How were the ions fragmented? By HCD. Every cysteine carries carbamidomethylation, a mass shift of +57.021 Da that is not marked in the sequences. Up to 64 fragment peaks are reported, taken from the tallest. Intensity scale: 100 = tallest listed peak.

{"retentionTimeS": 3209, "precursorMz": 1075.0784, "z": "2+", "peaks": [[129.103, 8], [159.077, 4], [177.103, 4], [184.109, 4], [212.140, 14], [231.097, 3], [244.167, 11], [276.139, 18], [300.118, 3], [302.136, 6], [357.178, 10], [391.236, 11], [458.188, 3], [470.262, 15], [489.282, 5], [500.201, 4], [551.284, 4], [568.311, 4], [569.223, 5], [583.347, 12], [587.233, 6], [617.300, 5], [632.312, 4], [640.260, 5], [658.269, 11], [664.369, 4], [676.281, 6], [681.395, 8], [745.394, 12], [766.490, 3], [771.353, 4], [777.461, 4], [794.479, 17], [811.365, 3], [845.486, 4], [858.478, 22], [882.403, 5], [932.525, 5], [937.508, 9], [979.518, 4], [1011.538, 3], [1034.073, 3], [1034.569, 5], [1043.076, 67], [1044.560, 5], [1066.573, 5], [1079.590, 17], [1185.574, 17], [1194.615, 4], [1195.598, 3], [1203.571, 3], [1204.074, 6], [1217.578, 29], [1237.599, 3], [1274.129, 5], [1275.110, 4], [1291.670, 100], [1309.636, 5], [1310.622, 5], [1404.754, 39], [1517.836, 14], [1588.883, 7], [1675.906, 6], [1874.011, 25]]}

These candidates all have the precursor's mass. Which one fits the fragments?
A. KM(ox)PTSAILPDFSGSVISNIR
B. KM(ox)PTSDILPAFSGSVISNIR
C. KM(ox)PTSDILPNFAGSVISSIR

Selected: A, KM(ox)PTSAILPDFSGSVISNIR. Count the b and y ions that match: 16 for A, 9 for B and 5 for C.

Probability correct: 99%
Fragment matches: internal SA = 159.077, b2-CH4SO = 212.140, b2 = 276.139, internal PTSA = 357.178, internal PTSAI = 470.262, y4 = 489.282, b6-CH4SO = 568.311, internal PTSAIL = 583.347, b6 = 632.312, b7-CH4SO = 681.395, b7 = 745.394, b8-CH4SO = 794.479, y8 = 845.486, b8 = 858.478, y9 = 932.525, y18^2 = 937.508, parent-CH4SO^2 = 1043.076, y10 = 1079.590, y11 = 1194.615, y12 = 1291.670, y13 = 1404.754, y14 = 1517.836, y15 = 1588.883, y16 = 1675.906, y18 = 1874.011